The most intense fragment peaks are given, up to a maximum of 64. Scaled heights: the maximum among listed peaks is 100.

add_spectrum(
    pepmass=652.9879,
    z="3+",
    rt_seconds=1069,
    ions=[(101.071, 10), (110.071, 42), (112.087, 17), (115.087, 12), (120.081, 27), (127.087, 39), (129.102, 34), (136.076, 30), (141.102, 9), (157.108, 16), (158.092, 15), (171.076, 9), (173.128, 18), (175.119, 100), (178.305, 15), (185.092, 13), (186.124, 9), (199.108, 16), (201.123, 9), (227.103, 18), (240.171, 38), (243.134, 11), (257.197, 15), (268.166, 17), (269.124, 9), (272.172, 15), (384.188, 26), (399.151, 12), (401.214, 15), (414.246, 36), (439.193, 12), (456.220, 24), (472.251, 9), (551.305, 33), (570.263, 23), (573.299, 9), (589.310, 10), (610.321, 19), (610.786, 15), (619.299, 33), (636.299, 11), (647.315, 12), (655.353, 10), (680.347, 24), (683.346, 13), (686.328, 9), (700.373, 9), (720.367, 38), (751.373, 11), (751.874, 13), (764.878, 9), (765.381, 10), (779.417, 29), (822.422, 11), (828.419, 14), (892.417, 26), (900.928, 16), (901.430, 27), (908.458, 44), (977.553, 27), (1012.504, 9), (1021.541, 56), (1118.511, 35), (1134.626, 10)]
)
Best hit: RPSDNLRPEGDFTAPER, 99%
PTMs: none
Elemental formula: C82H129N27O29
Calculated monoisotopic mass: 1955.9450 Da
Error: -1.6 ppm
Source protein: Titin-like (O3P69_009309, A0AAW0TA07)
Residues whose order the peaks leave open: P2-D4, P8-E9, G10-D11, P15-E16
Peak labels: 175.119 is y1, 720.367 is y6, 1118.511 is y10, 619.299 is b11 2+, 120.081 is imm F, 901.430 is y16 2+ M+1, 384.188 is y3-NH3, 892.417 is y8, 456.220 is b4, 570.263 is b5, 112.087 is imm R-NH3, 157.108 is y1-H2O, 900.928 is y16 2+, 610.786 is b11-NH3 2+, 158.092 is y1-NH3, 401.214 is y3, 751.874 is y13 2+ M+1, 683.346 is b6, 439.193 is b4-NH3, 399.151 is int. PEGD, 647.315 is precursor-NH3 3+, 751.373 is y13 2+, 822.422 is b7-NH3, 655.353 is a6, 472.251 is y4, 573.299 is y5

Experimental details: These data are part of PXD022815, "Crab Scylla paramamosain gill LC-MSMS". Organism of origin: Scylla paramamosain. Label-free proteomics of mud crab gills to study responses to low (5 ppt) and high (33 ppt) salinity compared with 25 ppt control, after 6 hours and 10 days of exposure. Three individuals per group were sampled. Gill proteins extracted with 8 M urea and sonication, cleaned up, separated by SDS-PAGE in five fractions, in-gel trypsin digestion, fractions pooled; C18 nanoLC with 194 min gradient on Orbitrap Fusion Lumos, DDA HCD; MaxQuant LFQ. Proteolysis: trypsin. Acquired on Orbitrap Fusion Lumos with HCD.